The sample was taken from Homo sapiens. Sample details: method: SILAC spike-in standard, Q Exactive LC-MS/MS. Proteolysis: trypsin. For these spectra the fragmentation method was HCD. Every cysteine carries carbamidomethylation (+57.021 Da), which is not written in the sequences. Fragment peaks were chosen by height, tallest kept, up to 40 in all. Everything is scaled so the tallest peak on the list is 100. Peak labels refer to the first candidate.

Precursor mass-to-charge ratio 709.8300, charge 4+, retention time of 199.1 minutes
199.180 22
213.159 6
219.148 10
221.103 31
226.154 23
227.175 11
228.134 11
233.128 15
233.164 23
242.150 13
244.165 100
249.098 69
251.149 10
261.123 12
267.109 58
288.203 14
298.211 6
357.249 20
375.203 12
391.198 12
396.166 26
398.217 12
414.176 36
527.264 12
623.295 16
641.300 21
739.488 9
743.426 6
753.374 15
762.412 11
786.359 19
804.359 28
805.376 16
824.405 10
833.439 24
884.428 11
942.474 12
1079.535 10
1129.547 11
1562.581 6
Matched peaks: 244.165: y2, 357.249: y3, 833.439: y7, 267.109: b2, 414.176: b3, 527.264: b4, 641.300: b5, 804.359: b6, 226.154: y2-H2O, 249.098: b2-H2O, 396.166: b3-H2O, 623.295: b5-H2O, 786.359: b6-H2O, 228.134: internal IN, 375.203: internal FIN, 391.198: internal INY, 398.217: internal HFI
Possible identities:
1. EHFINYLTQCHCYHVAEFELPK picked at isotope +1 (0.85)
2. other (0.15)
Mods: only the fixed ones | Molecular formula: C129H183N33O36S2 | Intensity explained: 63% | Protein match: Immunoglobulin-binding protein 1 (IGBP1, P78318) | Protein positions: 107-128 | Observed mass: 2835.291 Da (M+1 peak) | Residues the ladder does not order: E1-H2, L7-V15, A16-E19, P21-K22